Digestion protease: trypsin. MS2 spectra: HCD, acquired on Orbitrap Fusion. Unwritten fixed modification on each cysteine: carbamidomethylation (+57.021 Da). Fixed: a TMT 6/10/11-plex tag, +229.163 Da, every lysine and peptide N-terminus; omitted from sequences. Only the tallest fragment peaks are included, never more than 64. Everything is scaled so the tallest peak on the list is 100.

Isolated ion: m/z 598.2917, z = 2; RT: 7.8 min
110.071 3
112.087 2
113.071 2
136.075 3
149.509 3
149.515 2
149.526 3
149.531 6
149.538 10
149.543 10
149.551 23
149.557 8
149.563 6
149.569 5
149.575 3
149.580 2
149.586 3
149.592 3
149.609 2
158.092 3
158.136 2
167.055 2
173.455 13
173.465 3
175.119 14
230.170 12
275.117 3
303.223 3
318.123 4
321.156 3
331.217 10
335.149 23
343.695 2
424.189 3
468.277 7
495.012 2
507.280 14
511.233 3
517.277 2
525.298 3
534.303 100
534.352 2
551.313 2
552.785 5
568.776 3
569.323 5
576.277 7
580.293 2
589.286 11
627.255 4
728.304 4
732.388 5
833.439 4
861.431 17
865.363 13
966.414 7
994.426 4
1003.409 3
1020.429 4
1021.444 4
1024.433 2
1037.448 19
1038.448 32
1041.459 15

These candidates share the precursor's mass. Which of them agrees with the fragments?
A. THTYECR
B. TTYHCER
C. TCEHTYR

THTYECR, labeled A.

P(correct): 99%
Interpreted peaks: 175.119 [y1], 335.149 [y2], 627.255 [y4], 728.304 [y5], 865.363 [y6], 331.217 [b1], 468.277 [b2], 569.323 [b3], 732.388 [b4], 861.431 [b5], 511.233 [b6^2], 158.092 [y1-NH3], 318.123 [y2-NH3], 551.313 [b3-H2O], 303.223 [a1], 833.439 [a5], 589.286 [precursor-H2O^2], 110.071 [imm. H], 112.087 [imm. R-NH3], 136.075 [imm. Y], 230.170 [whole tag]